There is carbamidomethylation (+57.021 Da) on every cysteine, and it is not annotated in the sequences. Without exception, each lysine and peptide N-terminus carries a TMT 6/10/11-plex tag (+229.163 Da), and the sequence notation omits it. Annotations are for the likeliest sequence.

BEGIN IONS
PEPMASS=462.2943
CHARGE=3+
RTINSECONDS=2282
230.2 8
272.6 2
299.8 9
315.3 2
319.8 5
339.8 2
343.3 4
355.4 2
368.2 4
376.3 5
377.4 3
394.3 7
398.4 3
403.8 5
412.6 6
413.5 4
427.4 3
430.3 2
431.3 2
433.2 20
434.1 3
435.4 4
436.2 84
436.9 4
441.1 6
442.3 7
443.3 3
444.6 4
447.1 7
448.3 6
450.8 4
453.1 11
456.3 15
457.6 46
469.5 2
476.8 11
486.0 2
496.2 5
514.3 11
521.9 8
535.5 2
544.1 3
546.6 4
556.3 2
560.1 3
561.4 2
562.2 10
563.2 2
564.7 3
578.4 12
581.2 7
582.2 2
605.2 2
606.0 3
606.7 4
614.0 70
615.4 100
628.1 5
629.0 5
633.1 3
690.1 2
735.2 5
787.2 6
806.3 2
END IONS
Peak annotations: 433.2 (y2) | 456.3 (p-H2O^3+) | 476.8 (b7^2+) | 562.2 (y3) | 299.8 (b3^2+) | 521.9 (y8^2+) | 442.3 (b2) | 376.3 (y1) | 343.3 (b1) | 434.1 (y2 isotope) | 443.3 (b2 isotope) | 563.2 (y3 isotope)
Leading candidate: IVRPGAEGK
Reliability: 99%
Lower-ranked matches: -
PTMs: only the fixed ones; Error: +0.5 ppm; Backbone bonds with an ion: 6 of 8; Protein: Protein OS-9 (Os9, Q8K2C7); Species: Mus musculus; Neutral mass: 1383.861 Da; Stretches of unproven order: P4-A6

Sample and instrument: The sample was obtained from Mus musculus. Digest: trypsin. Frag. method: CID. Fragment tolerance: 0.5 m/z.